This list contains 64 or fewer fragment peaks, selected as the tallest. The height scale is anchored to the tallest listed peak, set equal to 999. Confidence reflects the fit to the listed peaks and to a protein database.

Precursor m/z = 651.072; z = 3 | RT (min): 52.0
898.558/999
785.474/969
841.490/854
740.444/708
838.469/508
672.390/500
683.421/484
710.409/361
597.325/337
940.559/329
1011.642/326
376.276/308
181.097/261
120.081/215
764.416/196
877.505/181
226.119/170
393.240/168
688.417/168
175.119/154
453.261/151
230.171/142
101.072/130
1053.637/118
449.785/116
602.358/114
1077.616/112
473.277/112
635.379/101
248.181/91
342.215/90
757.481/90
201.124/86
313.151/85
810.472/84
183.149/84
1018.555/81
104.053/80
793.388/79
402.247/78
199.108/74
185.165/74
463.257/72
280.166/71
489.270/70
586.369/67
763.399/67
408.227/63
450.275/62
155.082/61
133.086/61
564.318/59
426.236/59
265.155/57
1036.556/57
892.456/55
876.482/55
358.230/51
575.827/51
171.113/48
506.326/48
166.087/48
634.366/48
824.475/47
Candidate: (+229.16)-QLGSGLLLVTGPLALNR
Estimated confidence: very high
Elemental formula: C85[13C]4H156N23[15N]O24
Calculated monoisotopic mass: 1950.1829 Da
Backbone bonds with an ion: 11 of 16
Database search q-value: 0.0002
Neutral mass: 1950.194 Da
Order taken from the database: L2-G5, L13-A14, L15-N16
What each peak is: 101.072 = immonium Q, 155.082 = internal GP, 171.113 = internal LG, 175.119 = y1, 201.124 = internal VT, 230.171 = tag ion, 342.215 = y6 2+, 358.230 = b1, 402.247 = y3, 586.369 = y5, 672.390 = b5, 683.421 = y6, 740.444 = y7, 757.481 = a6, 785.474 = b6, 841.490 = y8, 898.558 = b7, 940.559 = y9, 1011.642 = b8, 1053.637 = y10

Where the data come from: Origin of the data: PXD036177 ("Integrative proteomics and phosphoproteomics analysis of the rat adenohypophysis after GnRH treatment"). Sample from Rattus norvegicus. Recorded for this sample: material: adenohypophysis; multiplexed conditions: negative control and GnRH (gonadorelin) treated. The proteins were cleaved with trypsin. The peptide ions were fragmented by HCD; the mass spectrometer was Q Exactive HF.